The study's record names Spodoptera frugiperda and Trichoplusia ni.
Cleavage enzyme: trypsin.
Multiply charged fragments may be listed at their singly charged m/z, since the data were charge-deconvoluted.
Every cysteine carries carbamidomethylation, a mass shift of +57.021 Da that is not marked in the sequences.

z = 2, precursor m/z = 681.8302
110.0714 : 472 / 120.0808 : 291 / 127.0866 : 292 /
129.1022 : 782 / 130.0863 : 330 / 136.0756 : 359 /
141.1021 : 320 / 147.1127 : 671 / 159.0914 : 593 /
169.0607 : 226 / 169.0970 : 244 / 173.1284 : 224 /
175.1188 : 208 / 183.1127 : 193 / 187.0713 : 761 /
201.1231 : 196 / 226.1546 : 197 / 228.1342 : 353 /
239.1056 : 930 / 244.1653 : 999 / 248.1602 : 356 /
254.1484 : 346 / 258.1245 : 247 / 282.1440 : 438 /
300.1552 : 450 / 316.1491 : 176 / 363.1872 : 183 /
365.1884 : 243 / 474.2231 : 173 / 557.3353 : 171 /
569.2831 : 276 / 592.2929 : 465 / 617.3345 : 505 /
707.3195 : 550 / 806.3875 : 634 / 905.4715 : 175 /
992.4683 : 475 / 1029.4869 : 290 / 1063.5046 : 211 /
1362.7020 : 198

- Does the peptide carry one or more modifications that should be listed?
  No, none.

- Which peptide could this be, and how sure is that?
  - EGLAWVDTQDTK [very high, 99%]

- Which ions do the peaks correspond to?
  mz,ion
129.1022,y1-H2O
130.0863,y1-NH3
147.1127,y1
159.0914,Imm-W
169.0607,b2-H2O
187.0713,b2
248.1602,y2
258.1245,internal AW
282.1440,b3-H2O
300.1552,b3
316.1491,internal VDT
363.1872,y3
474.2231,y4-NH3
592.2929,y5
707.3195,y6
806.3875,y7
992.4683,y8
1063.5046,y9